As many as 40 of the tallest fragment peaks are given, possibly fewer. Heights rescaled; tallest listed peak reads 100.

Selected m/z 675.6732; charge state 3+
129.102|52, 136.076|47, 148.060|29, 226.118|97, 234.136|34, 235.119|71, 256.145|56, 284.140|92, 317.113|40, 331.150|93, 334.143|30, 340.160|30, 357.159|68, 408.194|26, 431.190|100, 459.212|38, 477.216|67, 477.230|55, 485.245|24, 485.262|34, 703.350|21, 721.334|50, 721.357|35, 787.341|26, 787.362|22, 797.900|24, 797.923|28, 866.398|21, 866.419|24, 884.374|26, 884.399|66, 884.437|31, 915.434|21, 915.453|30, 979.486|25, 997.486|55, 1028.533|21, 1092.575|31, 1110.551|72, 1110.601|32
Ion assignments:
136.076,immonium Y
148.060,y1
226.118,QP internal
235.119,b2
256.145,PW-CO internal
284.140,PW internal
331.150,b3-H2O
334.143,y2
340.160,PNQ internal
357.159,PQM internal
408.194,PFY internal
431.190,y3
459.212,b4-H2O
477.216,b4
485.245,KPQM internal
721.334,b6
787.341,y6
797.923,b13^2+
866.398,b7-H2O
884.399,b7
915.434,y7
979.486,b8-H2O
997.486,b8
1028.533,y8
1092.575,b9-H2O
1110.551,b9
Rank 1: HPNQPFYILKPQMPWE
Confidence: secure
Modifications: none
Elemental formula: C97H137N23O23S
Monoisotopic mass: 2023.9978 Da
Share of listed intensity explained: 74%
Bond coverage: 10 of 15
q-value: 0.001
Organism: Homo sapiens
Order taken from the database: H1-P2, N3-Q4, P5-F6, P11-M13

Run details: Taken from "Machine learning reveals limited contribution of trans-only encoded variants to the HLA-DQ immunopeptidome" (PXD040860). The sample derives from Homo sapiens. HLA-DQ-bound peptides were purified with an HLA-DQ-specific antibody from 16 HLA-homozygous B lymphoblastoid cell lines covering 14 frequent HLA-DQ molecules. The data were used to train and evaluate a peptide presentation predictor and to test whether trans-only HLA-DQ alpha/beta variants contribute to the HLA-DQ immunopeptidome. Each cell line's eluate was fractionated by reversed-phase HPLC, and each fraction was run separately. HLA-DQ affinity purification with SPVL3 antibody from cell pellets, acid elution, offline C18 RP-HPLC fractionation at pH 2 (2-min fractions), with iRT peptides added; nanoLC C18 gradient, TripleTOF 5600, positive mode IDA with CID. Conditions of this sample: run type: fraction series; strain: IHW09004; material: HLA-homozygous B lymphoblastoid cells; medium: RPMI with 15% fetal bovine serum and sodium pyruvate; extract: HLA-DQ-bound peptides (SPVL3 antibody affinity eluate); fraction: RP-HPLC fraction 25. Digestion: none; peptides measured without protease treatment. Acquired on TripleTOF 5600.